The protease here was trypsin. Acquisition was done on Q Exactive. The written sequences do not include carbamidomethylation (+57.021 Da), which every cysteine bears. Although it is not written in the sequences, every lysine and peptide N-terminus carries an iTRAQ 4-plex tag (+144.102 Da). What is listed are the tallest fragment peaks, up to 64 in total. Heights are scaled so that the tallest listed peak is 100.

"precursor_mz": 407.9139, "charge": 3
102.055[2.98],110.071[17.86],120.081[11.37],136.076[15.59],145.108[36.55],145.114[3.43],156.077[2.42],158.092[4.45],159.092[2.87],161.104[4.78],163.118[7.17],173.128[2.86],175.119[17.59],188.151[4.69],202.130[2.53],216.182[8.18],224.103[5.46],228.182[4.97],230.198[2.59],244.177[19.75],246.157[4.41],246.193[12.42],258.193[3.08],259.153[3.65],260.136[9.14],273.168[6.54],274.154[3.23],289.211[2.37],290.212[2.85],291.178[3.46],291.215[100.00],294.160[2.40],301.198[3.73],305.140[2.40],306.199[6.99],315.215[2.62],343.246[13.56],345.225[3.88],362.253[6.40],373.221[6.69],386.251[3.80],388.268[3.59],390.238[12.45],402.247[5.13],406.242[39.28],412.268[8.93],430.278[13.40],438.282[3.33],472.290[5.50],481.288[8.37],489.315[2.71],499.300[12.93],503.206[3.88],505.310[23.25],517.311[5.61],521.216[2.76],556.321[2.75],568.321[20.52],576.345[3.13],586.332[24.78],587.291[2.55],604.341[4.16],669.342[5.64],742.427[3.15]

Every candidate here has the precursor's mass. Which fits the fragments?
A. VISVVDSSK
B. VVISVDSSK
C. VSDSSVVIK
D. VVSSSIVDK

D
Tally of matched b and y ions: 2 for A, 3 for B, 2 for C and 8 for D.

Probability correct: 0.99
Fragment matches: 291.22 y1, 406.24 y2, 505.31 y3, 244.18 b1, 343.25 b2, 430.28 b3, 517.31 b4, 604.34 b5, 412.27 b3-H2O, 499.30 b4-H2O, 586.33 b5-H2O, 216.18 a1, 489.32 a4, 576.35 a5, 145.11 intact tag